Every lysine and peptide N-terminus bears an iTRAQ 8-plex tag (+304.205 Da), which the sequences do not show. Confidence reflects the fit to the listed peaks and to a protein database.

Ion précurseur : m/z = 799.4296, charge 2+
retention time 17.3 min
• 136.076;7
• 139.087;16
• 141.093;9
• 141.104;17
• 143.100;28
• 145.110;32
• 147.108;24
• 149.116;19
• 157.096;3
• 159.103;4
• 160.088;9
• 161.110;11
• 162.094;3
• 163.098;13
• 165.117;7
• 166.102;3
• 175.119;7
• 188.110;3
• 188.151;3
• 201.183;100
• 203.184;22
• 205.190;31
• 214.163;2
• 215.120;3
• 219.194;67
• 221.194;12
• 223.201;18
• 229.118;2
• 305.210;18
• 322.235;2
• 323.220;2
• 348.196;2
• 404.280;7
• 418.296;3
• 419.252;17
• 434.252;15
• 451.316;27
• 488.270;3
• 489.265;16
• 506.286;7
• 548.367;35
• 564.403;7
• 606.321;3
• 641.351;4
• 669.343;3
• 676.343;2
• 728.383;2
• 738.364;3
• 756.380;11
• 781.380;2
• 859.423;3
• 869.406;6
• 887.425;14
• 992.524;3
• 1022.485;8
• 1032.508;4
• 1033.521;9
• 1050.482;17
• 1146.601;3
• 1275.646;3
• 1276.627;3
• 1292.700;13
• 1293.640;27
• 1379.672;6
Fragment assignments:
y(1)+ +K: 451.316
y(2)+ +P: 548.367
b(1)+ +N: 419.252
b(2)+ +S: 506.286
b(3)+ +Y: 669.343
b(4)+ +S: 756.380
b(5)+ +M: 887.425
b(6)+ +Y: 1050.482
b(2)-H2O+: 488.270
b(2)-NH3+: 489.265
b(4)-H2O+: 738.364
b(5)-H2O+: 869.406
a(3)+: 641.351
a(4)+: 728.383
a(5)+: 859.423
a(6)+: 1022.485
imm Y: 136.076
whole tag: 305.210
Putative peptide: NSYSMYPK - confident
Elemental formula: C58[13C]14H112N16[15N]2O20S | Monoisotopic mass: 1596.8431 Da | Error: +0.9 ppm | Matched intensity: 26% | Backbone bonds with an ion: 7 of 7 | Protein: Hepatocyte growth factor-regulated tyrosine kinase substrate (A0A3Q1F848) | Position in protein: 293-300 | Organism: Acanthochromis polyacanthus

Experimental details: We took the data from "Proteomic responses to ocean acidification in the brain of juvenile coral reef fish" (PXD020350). Sampled organism(s): Acanthochromis polyacanthus. Digestion of the proteins employed trypsin. Recorded on Q Exactive HF.